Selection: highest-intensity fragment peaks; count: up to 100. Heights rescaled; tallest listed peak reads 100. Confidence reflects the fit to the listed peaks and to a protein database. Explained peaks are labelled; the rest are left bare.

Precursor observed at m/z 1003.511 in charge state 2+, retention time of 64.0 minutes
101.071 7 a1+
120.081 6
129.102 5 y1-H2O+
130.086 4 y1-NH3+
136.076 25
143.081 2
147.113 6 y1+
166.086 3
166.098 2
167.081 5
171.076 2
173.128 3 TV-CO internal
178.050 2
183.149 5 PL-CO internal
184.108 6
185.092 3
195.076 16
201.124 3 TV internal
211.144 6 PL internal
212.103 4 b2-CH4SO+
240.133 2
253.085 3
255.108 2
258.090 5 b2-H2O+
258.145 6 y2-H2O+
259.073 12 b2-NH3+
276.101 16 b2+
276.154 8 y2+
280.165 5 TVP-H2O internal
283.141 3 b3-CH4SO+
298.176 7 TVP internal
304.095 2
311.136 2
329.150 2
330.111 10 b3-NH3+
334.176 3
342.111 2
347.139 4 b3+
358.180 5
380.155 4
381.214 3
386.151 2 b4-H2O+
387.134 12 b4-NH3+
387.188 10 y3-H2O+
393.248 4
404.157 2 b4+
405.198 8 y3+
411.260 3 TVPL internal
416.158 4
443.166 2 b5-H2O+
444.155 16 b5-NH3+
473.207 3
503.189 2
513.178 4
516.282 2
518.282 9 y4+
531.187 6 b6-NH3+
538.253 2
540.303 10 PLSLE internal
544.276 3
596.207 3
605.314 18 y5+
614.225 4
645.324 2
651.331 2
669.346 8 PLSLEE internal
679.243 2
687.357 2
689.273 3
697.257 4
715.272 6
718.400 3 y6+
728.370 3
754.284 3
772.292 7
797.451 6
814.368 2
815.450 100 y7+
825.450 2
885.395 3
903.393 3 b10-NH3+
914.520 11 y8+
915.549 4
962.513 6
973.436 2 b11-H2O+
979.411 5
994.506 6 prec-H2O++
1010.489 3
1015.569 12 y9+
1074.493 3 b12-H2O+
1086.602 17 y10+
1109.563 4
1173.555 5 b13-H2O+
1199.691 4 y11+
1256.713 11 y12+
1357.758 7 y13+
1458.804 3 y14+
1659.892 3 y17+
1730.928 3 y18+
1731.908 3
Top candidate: QM(+15.99)AGGSTTGLATVPLSLEEK (0.99)
Modifications: oxidation on M2
Chemical formula: C84H144N22O32S
Calculated monoisotopic mass: 2005.0038 Da
Share of listed intensity explained: 67%
Taxon: Drosophila melanogaster
Measured neutral mass: 2005.007 Da
Stretches of unproven order: Q1-M2, G5-S6

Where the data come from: Source organism: Drosophila melanogaster. Peptides were produced with trypsin as the protease. Fragmentation by HCD; spectra measured on Q Exactive.